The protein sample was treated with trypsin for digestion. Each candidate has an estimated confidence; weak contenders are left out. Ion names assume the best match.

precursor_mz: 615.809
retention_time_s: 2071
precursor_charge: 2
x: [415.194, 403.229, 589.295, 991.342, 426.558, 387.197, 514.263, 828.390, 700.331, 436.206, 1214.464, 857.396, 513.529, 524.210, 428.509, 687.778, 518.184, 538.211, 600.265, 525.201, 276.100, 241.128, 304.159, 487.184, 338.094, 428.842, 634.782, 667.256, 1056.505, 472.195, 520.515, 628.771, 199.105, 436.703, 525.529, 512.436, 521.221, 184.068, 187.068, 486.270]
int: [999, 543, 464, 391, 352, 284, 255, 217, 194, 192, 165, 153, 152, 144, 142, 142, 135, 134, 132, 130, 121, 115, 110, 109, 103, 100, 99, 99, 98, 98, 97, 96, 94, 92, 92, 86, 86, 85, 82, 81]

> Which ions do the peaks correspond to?
304.159,y2 +ER
403.229,y3 +V
589.295,y5 +GE
415.194,b3 +REE
514.263,b4 +V
828.390,b7 +QGE
1056.505,b9 +VE
700.331,y6-NH3
387.197,a3
486.270,a4

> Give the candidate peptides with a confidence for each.
REEVQGEVER
Estimated confidence: 99%
Other possibilities: none close

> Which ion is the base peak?
m/z 415.194, ion b3, the first 3 residues (REE), charge 1+.

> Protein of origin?
CDC48 family ATPase of the AAA+ class (CPM_1373, A0A1N5VHI1), residues 301 to 310.

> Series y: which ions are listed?
y2, y3 and y5.